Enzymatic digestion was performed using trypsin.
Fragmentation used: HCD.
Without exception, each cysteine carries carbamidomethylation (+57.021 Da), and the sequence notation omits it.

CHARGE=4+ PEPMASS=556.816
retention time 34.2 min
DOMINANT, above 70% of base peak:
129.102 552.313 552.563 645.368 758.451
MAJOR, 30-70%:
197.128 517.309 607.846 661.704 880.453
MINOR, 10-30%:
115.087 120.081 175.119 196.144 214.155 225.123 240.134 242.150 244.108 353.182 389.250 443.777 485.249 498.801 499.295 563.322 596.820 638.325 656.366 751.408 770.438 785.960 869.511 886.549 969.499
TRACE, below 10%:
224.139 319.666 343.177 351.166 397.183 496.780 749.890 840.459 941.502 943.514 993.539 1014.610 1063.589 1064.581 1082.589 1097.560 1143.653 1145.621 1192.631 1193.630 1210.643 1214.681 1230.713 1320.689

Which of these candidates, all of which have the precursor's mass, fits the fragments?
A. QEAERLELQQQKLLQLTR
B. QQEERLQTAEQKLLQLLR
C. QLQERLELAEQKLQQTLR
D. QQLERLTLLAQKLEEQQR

C. Compare the matched b and y ions: 6 for A, 1 for B, 14 for C and 1 for D.

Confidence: firm, 99%
Annotation: 175.119 (y1); 389.250 (y3); 517.309 (y4); 645.368 (y5); 758.451 (y6); 886.549 (y7); 443.777 (y7^2); 1014.610 (y8); 1143.653 (y9); 1214.681 (y10); 607.846 (y10^2); 661.704 (y16^3); 242.150 (b2); 1210.643 (b10); 499.295 (y4-18); 498.801 (y8-18^2); 563.322 (y9-18^2); 224.139 (b2-18); 225.123 (b2-17); 353.182 (b3-17); 638.325 (b5-17); 319.666 (b5-17^2); 751.408 (b6-17); 880.453 (b7-17); 993.539 (b8-17); 496.780 (b8-18^2); 1063.589 (b9-18); 1064.581 (b9-17); 1192.631 (b10-18); 596.820 (b10-18^2); 1320.689 (b11-18); 214.155 (a2); 552.313 (prec-18^4); 552.563 (prec-17^4); 1193.630 (b10-18 iso1)